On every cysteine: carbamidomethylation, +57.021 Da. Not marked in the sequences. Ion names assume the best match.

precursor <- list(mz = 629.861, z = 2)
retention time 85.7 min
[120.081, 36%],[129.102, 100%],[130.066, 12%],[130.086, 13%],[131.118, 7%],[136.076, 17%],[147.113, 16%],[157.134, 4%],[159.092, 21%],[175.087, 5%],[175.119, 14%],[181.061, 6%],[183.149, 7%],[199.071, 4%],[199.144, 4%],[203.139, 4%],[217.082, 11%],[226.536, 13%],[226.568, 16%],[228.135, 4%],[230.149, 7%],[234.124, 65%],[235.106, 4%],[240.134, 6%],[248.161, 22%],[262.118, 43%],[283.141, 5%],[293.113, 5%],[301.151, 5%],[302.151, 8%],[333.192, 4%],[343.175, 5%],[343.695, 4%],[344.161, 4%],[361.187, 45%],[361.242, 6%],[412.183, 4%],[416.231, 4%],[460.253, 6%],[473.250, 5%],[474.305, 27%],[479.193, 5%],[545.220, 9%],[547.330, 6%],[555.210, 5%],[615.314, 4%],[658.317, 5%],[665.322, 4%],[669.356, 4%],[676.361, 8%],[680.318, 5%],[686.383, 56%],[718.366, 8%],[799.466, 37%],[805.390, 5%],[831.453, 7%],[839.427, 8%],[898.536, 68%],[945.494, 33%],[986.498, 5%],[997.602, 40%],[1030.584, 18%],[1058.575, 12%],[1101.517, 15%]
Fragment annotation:
ion	m/z
y1+	175.119
y4+	474.305
y6+	686.383
y6++	343.695
y7+	799.466
y8+	898.536
y9+	997.602
b2+	262.118
b3+	361.187
b4+	460.253
y6-NH3+	669.356
b3-H2O+	343.175
b3-NH3+	344.161
a2+	234.124
a3+	333.192
int(VV)	199.144
immonium F	120.081
First choice: NFVVLPDLSVR, confident, 99%
Mods: none
Monoisotopic mass: 1257.7081 Da
Bonds covered: 6 of 10
Taxon: Fervidobacterium pennivorans
Residues the ladder does not order: N1-F2, P6-D7, L8-V10
Probable co-eluting peptide: DEKGDLKDFYEWITK, 3+, precursor 629.64. Ions: y1+ 147.113, y2+ 248.161, y3+ 361.242, b5+ 545.220, y5+ 676.361, y6+ 839.427, y7+ 986.498

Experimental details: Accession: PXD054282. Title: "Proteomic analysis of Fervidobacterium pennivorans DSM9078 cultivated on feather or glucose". The sample was prepared from Fervidobacterium pennivorans DSM 9078. Proteins were cut into peptides with trypsin. Instrument for these spectra: Orbitrap Exploris 480.